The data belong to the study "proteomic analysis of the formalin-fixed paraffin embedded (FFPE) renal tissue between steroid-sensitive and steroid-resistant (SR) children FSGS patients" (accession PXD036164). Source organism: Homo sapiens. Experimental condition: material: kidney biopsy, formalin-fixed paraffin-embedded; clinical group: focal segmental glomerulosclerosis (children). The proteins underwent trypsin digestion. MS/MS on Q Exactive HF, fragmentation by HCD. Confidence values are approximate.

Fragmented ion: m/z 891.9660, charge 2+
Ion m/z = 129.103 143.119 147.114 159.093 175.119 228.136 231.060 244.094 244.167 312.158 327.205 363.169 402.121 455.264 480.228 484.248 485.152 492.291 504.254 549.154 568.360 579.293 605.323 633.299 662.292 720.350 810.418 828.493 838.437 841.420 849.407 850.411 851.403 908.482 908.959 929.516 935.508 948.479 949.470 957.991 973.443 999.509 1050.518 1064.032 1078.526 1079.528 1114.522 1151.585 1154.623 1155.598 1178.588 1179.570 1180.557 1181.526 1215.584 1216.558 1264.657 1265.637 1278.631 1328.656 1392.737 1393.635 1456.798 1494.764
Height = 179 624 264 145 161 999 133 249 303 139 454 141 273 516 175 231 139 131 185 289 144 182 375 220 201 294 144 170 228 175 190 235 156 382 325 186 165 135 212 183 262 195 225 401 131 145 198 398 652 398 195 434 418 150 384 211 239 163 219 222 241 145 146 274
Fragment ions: a(1) at 143.119; y(1) at 175.119; b(2) at 228.136; b(3) at 327.205; b(4) at 455.264; y(4) at 480.228; b(5) at 568.360; y(5) at 579.293; y(13)-NH3(2+) at 720.350; y(7) at 841.420; y(9) at 999.509; y(10) at 1114.522; y(11) at 1215.584; y(12)-CH4SO at 1264.657; y(12) at 1328.656
Proposed sequence: [Carbamidomethyl]-IGVQLTDSAYVVASM[Oxidation]R
Probability: 0.75
Precursor neutral mass: 1781.917 Da